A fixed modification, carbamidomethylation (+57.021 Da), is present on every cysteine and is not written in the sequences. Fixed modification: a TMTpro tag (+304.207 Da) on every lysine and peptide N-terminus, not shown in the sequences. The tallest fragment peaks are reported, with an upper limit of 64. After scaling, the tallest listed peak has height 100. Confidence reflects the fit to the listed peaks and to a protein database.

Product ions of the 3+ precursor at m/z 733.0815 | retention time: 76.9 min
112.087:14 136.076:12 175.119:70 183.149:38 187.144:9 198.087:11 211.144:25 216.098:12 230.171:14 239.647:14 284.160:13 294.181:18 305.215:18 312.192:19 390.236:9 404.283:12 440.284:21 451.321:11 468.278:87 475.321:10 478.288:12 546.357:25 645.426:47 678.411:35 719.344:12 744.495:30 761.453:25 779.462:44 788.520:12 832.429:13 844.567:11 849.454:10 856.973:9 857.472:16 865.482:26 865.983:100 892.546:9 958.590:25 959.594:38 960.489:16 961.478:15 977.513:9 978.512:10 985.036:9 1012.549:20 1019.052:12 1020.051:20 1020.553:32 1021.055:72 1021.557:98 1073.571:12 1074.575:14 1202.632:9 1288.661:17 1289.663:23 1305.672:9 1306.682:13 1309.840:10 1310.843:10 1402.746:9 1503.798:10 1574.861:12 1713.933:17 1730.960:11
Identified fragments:
175.119: y1
478.288: y3
239.647: y3++
849.454: y6
977.513: y7
865.482: y14++
468.278: b1
678.411: b3
779.462: b4
892.546: b5
719.344: y5-NH3
832.429: y6-NH3
960.489: y7-NH3
1073.571: y8-NH3
1288.661: y10-NH3
856.973: y14-NH3++
761.453: b4-H2O
440.284: a1
294.181: internal PLT-H2O
312.192: internal PLT
112.087: R-NH3 immonium
136.076: Y immonium
305.215: tag ion
857.472: y14-NH3++ isotope
978.512: y7 isotope
1074.575: y8-NH3 isotope
1289.663: y10-NH3 isotope
Proposed sequence: YPLTISQLQIEEFRR, 99%
Mods: only the fixed ones; Calculated mass: 2196.2227 Da; Error: -0.0 ppm; Share of listed intensity explained: 41%; Neutral mass: 2196.223 Da

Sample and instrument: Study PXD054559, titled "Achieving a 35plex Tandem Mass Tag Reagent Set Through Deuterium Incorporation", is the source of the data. The biological material was derived from Homo sapiens. Sample conditions: material: cells. Digestion protease: trypsin. Peptides were fragmented with HCD.